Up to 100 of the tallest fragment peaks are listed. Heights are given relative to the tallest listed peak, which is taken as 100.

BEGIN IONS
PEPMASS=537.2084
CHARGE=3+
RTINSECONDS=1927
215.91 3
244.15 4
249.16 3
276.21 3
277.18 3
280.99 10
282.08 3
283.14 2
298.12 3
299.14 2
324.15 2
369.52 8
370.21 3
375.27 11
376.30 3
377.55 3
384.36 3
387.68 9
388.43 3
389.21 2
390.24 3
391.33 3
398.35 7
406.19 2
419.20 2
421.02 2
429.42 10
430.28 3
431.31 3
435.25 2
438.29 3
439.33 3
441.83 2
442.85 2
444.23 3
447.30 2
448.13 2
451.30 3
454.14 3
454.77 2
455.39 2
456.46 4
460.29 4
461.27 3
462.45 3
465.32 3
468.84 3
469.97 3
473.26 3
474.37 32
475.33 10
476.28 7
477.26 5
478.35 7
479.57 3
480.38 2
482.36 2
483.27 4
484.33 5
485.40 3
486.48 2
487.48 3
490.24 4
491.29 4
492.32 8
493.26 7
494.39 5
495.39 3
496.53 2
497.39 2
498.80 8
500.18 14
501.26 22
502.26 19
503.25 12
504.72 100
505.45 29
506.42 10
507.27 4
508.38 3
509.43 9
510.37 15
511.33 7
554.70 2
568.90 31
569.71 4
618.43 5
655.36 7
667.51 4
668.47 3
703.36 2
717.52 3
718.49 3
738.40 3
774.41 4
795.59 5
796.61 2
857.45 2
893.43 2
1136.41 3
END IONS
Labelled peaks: 276.21 -> y2; 375.27 -> y3; 474.37 -> y4; 717.52 -> y5; 774.41 -> y6; 387.68 -> y6 2+; 324.15 -> b3; 655.36 -> b6; 893.43 -> b8; 1136.41 -> b9; 568.90 -> b9 2+; 857.45 -> y7-H3PO4; 429.42 -> y7-H3PO4 2+; 738.40 -> b7-H3PO4; 369.52 -> b7-H3PO4 2+; 398.35 -> b8-H3PO4 2+; 504.72 -> precursor-H3PO4 3+; 376.30 -> y3 isotope; 475.33 -> y4 isotope
Candidate: HADAEMT(+79.97)GY(+79.97)VVTR (99%)
Modified residues: phosphorylation on T7 and phosphorylation on Y9 | Calculated monoisotopic mass: 1608.6045 Da | Explained intensity: 40% | Protein: Mitogen-activated protein kinase 13 (MAPK13, O15264) | Neutral mass: 1608.603 Da | Order taken from the database: H1-D3, A4-M6, T12-R13

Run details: The sample was obtained from Homo sapiens. Proteins were proteolysed with trypsin. The mass spectrometer used was LTQ Orbitrap Velos, with CID as the fragmentation method. Low-resolution MS/MS; allow 0.5 m/z on fragment masses.